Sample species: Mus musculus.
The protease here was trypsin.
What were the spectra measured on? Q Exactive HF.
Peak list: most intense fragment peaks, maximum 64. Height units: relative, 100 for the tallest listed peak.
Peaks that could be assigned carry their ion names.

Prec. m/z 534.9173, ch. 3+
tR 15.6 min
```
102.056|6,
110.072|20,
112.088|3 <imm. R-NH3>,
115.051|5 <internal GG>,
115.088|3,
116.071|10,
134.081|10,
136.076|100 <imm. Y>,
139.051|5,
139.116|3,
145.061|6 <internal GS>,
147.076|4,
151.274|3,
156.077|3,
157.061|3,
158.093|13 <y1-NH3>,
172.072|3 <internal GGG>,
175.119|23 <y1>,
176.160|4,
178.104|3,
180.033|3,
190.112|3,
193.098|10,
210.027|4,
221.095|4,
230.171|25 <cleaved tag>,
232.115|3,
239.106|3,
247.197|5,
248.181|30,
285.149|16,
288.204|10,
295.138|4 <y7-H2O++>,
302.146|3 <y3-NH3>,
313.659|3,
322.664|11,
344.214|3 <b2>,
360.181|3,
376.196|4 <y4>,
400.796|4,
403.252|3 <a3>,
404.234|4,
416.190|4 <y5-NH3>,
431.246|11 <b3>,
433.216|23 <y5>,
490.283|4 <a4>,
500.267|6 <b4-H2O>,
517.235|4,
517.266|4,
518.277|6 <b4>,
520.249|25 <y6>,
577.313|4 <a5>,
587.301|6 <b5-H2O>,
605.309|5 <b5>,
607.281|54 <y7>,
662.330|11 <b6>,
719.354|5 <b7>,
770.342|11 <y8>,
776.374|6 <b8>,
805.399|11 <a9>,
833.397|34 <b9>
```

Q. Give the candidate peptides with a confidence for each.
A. (+229.16)-GGSSSGGGGYSSGGGSR (0.99)

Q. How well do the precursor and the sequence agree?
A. Taking 534.9150 as the calculated m/z, the error equals +4.2 ppm.

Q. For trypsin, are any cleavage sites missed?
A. None present.